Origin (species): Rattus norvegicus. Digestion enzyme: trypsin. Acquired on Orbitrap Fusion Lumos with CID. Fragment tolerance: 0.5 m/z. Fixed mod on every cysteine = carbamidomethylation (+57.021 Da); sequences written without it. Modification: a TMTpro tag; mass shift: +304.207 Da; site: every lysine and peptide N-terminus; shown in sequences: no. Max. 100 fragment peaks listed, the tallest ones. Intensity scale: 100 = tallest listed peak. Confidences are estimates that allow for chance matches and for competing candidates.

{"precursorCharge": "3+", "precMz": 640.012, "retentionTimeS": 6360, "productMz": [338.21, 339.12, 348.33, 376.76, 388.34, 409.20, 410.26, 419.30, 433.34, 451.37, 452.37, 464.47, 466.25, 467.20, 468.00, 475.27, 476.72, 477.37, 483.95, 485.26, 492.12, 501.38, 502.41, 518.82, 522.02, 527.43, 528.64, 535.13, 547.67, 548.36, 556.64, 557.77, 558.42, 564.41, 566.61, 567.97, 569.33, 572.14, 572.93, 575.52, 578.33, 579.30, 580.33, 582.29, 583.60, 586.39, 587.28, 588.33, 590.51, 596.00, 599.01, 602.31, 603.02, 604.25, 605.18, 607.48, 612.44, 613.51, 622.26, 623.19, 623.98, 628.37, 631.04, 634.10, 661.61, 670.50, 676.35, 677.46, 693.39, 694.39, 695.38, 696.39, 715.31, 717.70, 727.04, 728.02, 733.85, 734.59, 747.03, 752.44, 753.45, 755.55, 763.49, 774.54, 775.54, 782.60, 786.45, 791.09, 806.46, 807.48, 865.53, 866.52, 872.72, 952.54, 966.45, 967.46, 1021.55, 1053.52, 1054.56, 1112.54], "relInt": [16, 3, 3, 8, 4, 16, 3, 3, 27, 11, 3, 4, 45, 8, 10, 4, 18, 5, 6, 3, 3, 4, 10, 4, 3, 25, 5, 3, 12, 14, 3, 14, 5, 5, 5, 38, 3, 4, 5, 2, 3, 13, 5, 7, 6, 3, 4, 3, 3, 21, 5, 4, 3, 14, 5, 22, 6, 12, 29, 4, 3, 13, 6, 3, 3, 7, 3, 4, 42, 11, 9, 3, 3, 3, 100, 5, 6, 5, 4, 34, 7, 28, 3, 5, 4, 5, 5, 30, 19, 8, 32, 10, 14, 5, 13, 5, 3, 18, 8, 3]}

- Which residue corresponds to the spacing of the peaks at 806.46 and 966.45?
  With a residue mass of 160.03, cysteine (C) with carbamidomethylation matches the gap of 159.99.

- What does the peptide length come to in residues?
  Peptide length = 14 residues.

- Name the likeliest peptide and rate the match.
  {"YNLGISCINLGAYR": 0.99}

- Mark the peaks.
  727.04 -> b(10)²⁺, 466.25 -> y(4), 693.39 -> y(6), 752.44 -> b(4), 865.53 -> b(5), 791.09 -> b(12)²⁺, 755.55 -> b(11)²⁺, 527.43 -> y(9)²⁺, 806.46 -> y(7), 1053.52 -> y(9), 338.21 -> y(2), 409.20 -> y(3), 872.72 -> b(13)²⁺, 966.45 -> y(8), 579.30 -> y(5), 613.51 -> b(8)²⁺, 694.39 -> y(6) 13C, 866.52 -> b(5) 13C, 376.76 -> b(4)²⁺, 807.48 -> y(7) 13C, 467.20 -> y(4) 13C, 1054.56 -> y(9) 13C, 753.45 -> b(4) 13C, 582.29 -> b(2), 580.33 -> y(5) 13C, 967.46 -> y(8) 13C, 952.54 -> b(6), 1112.54 -> b(7), 410.26 -> y(3) 13C, 676.35 -> y(6)-NH3

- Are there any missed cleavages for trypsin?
  Missed cleavages: none.

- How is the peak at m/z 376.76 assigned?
  The annotation at m/z 376.76 is b(4)²⁺, which stands for the first 4 residues (YNLG), charge 2+.

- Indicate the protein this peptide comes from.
  PEX5-related protein (Pex5l, Q925N3), residues 522 to 535.